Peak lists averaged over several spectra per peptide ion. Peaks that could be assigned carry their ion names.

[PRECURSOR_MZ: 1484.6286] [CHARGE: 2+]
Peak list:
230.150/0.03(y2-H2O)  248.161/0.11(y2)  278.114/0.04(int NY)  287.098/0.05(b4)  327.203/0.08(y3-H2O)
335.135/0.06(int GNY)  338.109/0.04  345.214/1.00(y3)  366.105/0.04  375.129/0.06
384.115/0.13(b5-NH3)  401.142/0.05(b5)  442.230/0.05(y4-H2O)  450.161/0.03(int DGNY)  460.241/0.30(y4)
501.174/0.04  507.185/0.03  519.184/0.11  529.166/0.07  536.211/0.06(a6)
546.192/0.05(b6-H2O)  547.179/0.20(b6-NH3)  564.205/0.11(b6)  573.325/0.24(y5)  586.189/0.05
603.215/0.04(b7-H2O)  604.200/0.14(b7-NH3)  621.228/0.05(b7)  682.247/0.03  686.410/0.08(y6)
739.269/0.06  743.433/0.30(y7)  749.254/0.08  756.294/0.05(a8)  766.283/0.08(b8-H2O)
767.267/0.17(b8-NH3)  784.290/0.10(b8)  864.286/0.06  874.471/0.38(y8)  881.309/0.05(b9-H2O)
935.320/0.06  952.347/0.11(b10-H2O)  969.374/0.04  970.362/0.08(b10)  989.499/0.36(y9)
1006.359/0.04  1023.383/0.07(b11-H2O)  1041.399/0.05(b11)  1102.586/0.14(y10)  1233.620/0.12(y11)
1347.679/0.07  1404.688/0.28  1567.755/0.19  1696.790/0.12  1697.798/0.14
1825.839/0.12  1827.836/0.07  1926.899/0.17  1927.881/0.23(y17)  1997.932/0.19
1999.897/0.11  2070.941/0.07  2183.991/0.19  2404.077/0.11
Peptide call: GGDGNYGYN[Deamidated]AATEEYGN[Deamidated]MIDMGILDPTK (high, 99%)
Mods: deamidation on N9 and deamidation on N17
Chemical formula: C126H186N30O49S2
Calculated monoisotopic mass: 2967.2426 Da
Explained intensity: 66%
Backbone bonds with an ion: 17 of 27
Protein: Chaperonin GroEL (groEL, P0A6F5)
Residues: 471-498
Organism: Escherichia coli

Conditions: Source species: Escherichia coli. For these spectra the fragmentation method was HCD.